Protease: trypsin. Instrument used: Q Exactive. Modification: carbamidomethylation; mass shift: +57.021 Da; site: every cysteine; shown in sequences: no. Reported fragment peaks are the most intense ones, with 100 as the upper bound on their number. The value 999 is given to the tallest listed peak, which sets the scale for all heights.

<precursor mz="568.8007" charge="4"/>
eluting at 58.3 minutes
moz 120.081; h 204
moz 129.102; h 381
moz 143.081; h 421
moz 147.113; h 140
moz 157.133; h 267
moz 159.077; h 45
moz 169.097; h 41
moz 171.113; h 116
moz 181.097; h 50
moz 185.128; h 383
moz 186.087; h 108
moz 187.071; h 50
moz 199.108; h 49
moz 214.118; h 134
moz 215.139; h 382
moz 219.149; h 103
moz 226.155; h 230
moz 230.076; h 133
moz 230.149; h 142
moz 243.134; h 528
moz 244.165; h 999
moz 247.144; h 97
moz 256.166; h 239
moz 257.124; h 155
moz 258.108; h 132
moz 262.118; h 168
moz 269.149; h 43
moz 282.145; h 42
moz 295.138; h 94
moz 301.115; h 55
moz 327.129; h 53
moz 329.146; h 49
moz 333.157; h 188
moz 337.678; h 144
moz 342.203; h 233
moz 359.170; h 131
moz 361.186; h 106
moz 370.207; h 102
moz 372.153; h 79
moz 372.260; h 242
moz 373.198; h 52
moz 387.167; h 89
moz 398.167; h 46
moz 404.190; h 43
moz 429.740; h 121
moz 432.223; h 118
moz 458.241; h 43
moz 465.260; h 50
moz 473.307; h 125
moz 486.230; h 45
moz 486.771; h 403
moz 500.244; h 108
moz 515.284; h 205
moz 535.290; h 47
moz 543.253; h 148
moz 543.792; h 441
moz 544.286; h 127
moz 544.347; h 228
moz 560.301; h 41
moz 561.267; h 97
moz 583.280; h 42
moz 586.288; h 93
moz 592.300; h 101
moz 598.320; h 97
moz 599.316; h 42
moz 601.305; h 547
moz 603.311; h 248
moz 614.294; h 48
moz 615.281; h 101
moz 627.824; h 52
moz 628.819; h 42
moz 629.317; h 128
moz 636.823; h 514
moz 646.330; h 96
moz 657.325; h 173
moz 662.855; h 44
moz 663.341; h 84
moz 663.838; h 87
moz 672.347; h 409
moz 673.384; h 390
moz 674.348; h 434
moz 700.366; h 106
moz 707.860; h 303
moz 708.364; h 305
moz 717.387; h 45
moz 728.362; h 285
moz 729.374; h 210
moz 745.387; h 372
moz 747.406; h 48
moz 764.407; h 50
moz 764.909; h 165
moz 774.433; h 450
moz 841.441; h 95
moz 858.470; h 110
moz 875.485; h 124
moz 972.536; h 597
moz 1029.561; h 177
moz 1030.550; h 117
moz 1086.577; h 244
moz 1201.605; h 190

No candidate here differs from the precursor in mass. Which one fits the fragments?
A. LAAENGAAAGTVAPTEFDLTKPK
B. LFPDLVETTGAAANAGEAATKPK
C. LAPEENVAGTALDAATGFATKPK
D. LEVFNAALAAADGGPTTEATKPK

Best fit: D
The b and y ion matches total 7 for A, 6 for B, 6 for C and 26 for D.

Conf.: 99%
Fragment ions: 120.081 -> F immonium, 129.102 -> y1-18, 143.081 -> int AA, 147.113 -> y1, 157.133 -> int AL-28, 159.077 -> int AD-28, 171.113 -> int PT-28, 181.097 -> int PT-18, 185.128 -> int AL, 186.087 -> int NA, 187.071 -> int AD, 199.108 -> int PT, 214.118 -> int AAA, 215.139 -> a2, 219.149 -> int VF-28, 226.155 -> y2-18, 230.076 -> int DGG, 230.149 -> int TK, 243.134 -> b2, 244.165 -> y2, 247.144 -> int VF, 256.166 -> int AAL, 257.124 -> int NAA, 258.108 -> int AAD, 262.118 -> int FN, 301.115 -> int ADGG, 327.129 -> int DGGP, 329.146 -> int AAAD, 333.157 -> int FNA, 342.203 -> b3, 361.186 -> int VFN, 370.207 -> int NAAL, 372.260 -> y3, 404.190 -> int FNAA, 432.223 -> int VFNA, 473.307 -> y4, 486.771 -> y9^2+, 515.284 -> y10^2+, 543.792 -> y11^2+, 544.286 -> y11^2+ M+1, 544.347 -> y5, 586.288 -> b5-17, 592.300 -> y12-18^2+, 601.305 -> y12^2+, 603.311 -> b5, 627.824 -> y13-18^2+, 636.823 -> y13^2+, 657.325 -> b6-17, 663.341 -> y14-18^2+, 663.838 -> y14-17^2+, 672.347 -> y14^2+, 673.384 -> y6, 674.348 -> b6, 707.860 -> y15^2+, 708.364 -> y15^2+ M+1, 717.387 -> a7, 728.362 -> b7-17, 729.374 -> b7-17 M+1, 745.387 -> b7, 764.407 -> y16^2+, 774.433 -> y7, 841.441 -> b8-17, 858.470 -> b8, 875.485 -> y8, 972.536 -> y9, 1029.561 -> y10, 1030.550 -> y10 M+1, 1086.577 -> y11, 1201.605 -> y12